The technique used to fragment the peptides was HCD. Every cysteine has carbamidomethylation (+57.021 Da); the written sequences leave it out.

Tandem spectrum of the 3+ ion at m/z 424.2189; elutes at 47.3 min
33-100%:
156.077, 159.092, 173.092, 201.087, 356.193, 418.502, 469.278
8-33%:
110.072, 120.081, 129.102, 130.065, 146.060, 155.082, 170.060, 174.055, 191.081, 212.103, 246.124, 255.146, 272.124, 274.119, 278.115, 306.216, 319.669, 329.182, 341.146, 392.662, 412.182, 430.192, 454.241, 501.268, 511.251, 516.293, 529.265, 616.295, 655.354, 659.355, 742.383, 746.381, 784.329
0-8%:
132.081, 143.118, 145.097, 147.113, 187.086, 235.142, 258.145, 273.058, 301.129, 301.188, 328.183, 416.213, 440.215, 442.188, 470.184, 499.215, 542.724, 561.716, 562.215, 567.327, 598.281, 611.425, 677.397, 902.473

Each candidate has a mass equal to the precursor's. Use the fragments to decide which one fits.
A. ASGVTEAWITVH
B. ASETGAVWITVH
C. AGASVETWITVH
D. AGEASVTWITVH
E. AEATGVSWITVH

E

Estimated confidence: confident
Assignments:
* 156.08 = y1
* 255.15 = y2
* 356.19 = y3
* 469.28 = y4
* 235.14 = y4^2
* 655.35 = y5
* 328.18 = y5^2
* 742.38 = y6
* 201.09 = b2
* 272.12 = b3
* 430.19 = b5
* 529.27 = b6
* 616.30 = b7
* 412.18 = b5-H2O
* 511.25 = b6-H2O
* 598.28 = b7-H2O
* 173.09 = a2
* 501.27 = a6
* 246.12 = internal SW-CO
* 258.15 = internal TGV
* 274.12 = internal SW
* 329.18 = internal ATGV
* 110.07 = H immonium
* 159.09 = W immonium